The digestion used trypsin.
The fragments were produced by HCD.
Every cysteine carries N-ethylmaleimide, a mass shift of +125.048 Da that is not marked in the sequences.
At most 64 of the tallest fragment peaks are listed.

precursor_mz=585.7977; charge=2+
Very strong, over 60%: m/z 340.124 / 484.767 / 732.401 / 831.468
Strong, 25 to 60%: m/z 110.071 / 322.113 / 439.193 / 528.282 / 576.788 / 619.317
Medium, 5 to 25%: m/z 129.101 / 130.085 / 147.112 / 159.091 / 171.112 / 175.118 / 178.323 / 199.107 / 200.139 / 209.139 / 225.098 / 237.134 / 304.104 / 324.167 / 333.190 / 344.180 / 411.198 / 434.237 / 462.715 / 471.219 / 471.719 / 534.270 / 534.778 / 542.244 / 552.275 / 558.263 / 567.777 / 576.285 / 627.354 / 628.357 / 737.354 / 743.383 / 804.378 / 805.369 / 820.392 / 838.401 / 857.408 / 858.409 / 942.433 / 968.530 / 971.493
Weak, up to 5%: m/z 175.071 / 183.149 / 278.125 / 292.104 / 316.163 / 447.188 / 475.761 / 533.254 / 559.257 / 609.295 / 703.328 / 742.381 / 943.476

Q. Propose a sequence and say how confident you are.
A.
  DSHVLGQTWK (99%)

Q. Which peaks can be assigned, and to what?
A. 147.112 [y1]; 333.190 [y2]; 434.237 [y3]; 619.317 [y5]; 732.401 [y6]; 831.468 [y7]; 968.530 [y8]; 484.767 [y8++]; 528.282 [y9++]; 340.124 [b3]; 439.193 [b4]; 552.275 [b5]; 609.295 [b6]; 737.354 [b7]; 838.401 [b8]; 129.101 [y1-H2O]; 130.085 [y1-NH3]; 316.163 [y2-NH3]; 475.761 [y8-H2O++]; 322.113 [b3-H2O]; 534.270 [b5-H2O]; 820.392 [b8-H2O]; 175.071 [a2]; 411.198 [a4]; 576.788 [parent-H2O++]; 171.112 [int(LG)]; 209.139 [int(HV-CO)]; 225.098 [int(SH)]; 237.134 [int(HV)]; 324.167 [int(SHV)]; 110.071 [immonium H]; 159.091 [immonium W]

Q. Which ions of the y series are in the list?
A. y1, y2, y3, y5, y6, y7, y8 and y9.

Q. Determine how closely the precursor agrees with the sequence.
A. The expected m/z is 585.7987, making the error -1.8 ppm.

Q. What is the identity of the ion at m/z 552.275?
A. m/z 552.275 is identified as b5, representing the first 5 residues (DSHVL), charge 1+.